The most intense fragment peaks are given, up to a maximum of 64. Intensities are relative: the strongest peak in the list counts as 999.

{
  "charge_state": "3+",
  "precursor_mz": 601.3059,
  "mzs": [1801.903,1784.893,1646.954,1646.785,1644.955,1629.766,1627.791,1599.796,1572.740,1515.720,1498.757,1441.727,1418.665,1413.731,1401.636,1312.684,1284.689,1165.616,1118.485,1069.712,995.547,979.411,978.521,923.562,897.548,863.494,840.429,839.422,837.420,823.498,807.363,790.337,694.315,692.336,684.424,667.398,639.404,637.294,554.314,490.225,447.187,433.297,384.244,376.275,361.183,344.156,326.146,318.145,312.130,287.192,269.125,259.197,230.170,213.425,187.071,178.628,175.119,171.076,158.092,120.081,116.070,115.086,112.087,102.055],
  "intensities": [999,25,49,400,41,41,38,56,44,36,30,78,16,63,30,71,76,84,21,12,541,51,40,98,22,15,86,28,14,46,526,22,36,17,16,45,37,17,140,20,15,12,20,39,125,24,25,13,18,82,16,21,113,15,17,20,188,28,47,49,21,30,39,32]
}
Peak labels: 175.12 = y(1), 361.18 = y(3), 490.23 = y(4), 637.29 = y(5), 694.32 = y(6), 807.36 = y(7), 979.41 = y(9), 1418.67 = y(13), 1515.72 = y(14), 287.19 = b(1), 384.24 = b(2), 554.31 = b(4), 667.40 = b(5), 823.50 = b(6), 995.55 = b(8), 1165.62 = b(10), 1312.68 = b(11), 1441.73 = b(12), 1498.76 = b(13), 1627.79 = b(14), 158.09 = y(1)-NH3, 344.16 = y(3)-NH3, 790.34 = y(7)-NH3, 1118.49 = y(10)-NH3, 1401.64 = y(13)-NH3, 863.49 = b(7)-NH3, 978.52 = b(8)-NH3, 259.20 = a(1), 639.40 = a(5), 1284.69 = a(11), 1413.73 = a(12), 1599.80 = a(14), 1801.90 = p, 171.08 = int(P(ox)G), 187.07 = int(EG), 318.15 = int(P(ox)GF), 447.19 = int(P(ox)GFE), 102.06 = immonium E, 112.09 = immonium R-NH3, 120.08 = immonium F, 230.17 = tag ion
Proposed peptide: (tmt)-GPP(ox)GLRGDP(ox)GFEGER, probability 0.75
Neutral mass: 1800.896 Da

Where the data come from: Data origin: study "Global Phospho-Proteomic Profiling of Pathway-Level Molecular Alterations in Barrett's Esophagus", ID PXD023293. organism=Homo sapiens. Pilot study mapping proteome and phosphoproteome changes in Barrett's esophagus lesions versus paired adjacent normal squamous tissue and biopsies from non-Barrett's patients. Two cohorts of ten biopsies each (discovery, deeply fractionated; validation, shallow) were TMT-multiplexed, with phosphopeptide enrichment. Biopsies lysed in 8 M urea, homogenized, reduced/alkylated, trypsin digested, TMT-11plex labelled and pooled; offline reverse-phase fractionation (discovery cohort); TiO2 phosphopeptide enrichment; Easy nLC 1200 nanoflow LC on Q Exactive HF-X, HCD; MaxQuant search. Recorded for this sample: material: esophageal biopsy; multiplexed: Barrett's esophagus, paired adjacent normal and non-Barrett's control biopsies. The proteins had been digested by trypsin. Instrument for these spectra: Q Exactive HF-X. Where isotope peaks gave a fragment's charge, it was converted to its singly charged m/z.